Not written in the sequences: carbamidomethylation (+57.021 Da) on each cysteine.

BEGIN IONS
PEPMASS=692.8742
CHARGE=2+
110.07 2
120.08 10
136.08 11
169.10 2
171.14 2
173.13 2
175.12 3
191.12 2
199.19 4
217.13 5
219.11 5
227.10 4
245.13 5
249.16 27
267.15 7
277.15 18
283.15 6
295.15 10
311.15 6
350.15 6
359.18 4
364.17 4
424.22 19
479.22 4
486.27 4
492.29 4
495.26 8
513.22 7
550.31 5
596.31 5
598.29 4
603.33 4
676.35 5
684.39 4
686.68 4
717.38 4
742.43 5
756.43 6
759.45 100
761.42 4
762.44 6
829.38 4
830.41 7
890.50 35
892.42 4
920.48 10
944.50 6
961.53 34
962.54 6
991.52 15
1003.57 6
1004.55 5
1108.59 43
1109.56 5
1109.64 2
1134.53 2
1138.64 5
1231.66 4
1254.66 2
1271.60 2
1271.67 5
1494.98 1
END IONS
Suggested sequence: IYFAMPAVFAVR
Assignment confidence: 99%
Modified residues: none
Molecular formula: C68H101N15O14S
Calculated monoisotopic mass: 1383.7373 Da
Mass error: -2.5 ppm
Share of listed intensity explained: 64%
Backbone bonds with an ion: 6 of 11
Observed mass: 1383.734 Da
Order not shown by the fragments: P6-V8, F9-R12
Annotation:
492.29	y4
759.45	y7 +PAV
890.50	y8 +M
961.53	y9 +A
1108.59	y10 +F
1271.67	y11 +Y
277.15	b2 +IY
424.22	b3 +F
495.26	b4 +A
742.43	y7-NH3
944.50	y9-NH3
249.16	a2
169.10	internal-PA
219.11	internal-FA
350.15	internal-FAM
486.27	internal-PAVFA
513.22	internal-YFAM
120.08	immonium F
136.08	immonium Y

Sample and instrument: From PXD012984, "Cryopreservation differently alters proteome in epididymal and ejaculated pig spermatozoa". The sample comes from Sus scrofa domesticus. Recorded for this sample: material: spermatozoa. Protein cleavage by trypsin. Data acquired on TripleTOF 5600.